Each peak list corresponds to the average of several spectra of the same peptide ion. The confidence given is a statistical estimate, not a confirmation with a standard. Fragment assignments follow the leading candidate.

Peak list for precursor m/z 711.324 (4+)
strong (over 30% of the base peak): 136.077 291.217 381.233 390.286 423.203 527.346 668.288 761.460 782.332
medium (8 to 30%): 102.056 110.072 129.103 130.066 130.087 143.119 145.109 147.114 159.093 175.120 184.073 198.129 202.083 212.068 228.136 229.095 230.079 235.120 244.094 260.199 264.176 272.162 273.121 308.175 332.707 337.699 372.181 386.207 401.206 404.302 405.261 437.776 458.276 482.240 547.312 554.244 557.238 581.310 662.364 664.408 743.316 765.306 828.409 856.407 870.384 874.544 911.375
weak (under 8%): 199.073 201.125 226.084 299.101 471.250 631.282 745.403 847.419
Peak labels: y1 +K(+144.10) at 291.217, y2 +V at 390.286, y3 +H at 527.346, y3^2 at 264.176, y4 +H at 664.408, y4^2 at 332.707, y5 +P at 761.460, y5^2 at 381.233, y6 +I at 874.544, y6^2 at 437.776, b1 +(+144.10)-Y at 308.175, b2 +D at 423.203, b3 +M at 554.244, b4 +N at 668.288, b5 +N at 782.332, b6 +E at 911.375, b5-NH3 at 765.306, NS-H2O internal at 184.073, NS internal at 202.083, NE-H2O internal at 226.084, NN internal at 229.095, ND internal at 230.079, PH internal at 235.120, NE internal at 244.094, SAL internal at 272.162, NSA internal at 273.121, PHH internal at 372.181, NSAL internal at 386.207, PHHV internal at 471.250, imm. E at 102.056, imm. H at 110.072, imm. Y at 136.077, tag ion at 145.109
Assignment: (+144.10)-YDMNNEFS(+79.97)NDENSALIPHHVK(+144.10)
Confidence: 55%
Runners-up: (+144.10)-YDMNNEFSNDENS(+79.97)ALIPHHVK(+144.10), 40%
The fragments leave the site open.

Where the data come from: Organism: Plasmodium falciparum. Fragmentation mode: HCD.